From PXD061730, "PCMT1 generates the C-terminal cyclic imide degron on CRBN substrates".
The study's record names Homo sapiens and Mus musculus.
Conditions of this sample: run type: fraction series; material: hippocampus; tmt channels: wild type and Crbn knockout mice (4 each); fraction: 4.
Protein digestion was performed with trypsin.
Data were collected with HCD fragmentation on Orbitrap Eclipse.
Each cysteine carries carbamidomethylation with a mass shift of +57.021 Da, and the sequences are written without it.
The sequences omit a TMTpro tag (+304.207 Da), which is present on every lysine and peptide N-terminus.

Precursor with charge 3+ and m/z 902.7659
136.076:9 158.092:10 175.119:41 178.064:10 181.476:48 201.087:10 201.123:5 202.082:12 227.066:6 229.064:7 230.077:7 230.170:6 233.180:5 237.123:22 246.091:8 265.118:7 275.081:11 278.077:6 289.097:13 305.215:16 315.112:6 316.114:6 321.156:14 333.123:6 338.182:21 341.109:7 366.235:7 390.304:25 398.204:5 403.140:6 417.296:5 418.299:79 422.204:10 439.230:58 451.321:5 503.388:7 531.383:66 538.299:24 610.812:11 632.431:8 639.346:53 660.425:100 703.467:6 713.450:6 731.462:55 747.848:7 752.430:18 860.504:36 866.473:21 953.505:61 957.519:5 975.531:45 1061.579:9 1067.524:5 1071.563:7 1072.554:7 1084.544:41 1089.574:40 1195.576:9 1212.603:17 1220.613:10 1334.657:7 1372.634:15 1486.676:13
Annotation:
ion	m/z
y1	175.119
y2	338.182
y3	439.230
y4	538.299
y5	639.346
y6	752.430
y7	866.473
y8	953.505
y9	1084.544
y10	1212.603
y11	1372.634
y12	1486.676
b1	418.299
b2	531.383
b3	660.425
b4	731.462
b5	860.504
b6	975.531
b7	1089.574
b8	1220.613
b9	1334.657
y1-17	158.092
y2-17	321.156
y3-17	422.204
y9-17	1067.524
y10-17	1195.576
b4-18	713.450
b6-18	957.519
b7-18	1071.563
b7-17	1072.554
a1	390.304
a2	503.388
a3	632.431
a4	703.467
a7	1061.579
int(EA)	201.087
int(TV)	201.123
int(SN)	202.082
int(DN)	230.077
int(TY-28)	237.123
int(NM)	246.091
int(TY)	265.118
int(NC)	275.081
int(CQ)	289.097
int(MSN-18)	315.112
int(AED)	316.114
int(MSN)	333.123
int(NCQ)	403.140
Imm-Y	136.076
tag ion	305.215
Sequence: LIEAEDNMNCQMSNITVTYR [confident]
Mods: only the fixed ones
Calculated mass: 2705.2784 Da
Explained intensity: 89%
Backbone bonds with an ion: 19 of 19
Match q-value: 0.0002
Precursor neutral mass: 2705.276 Da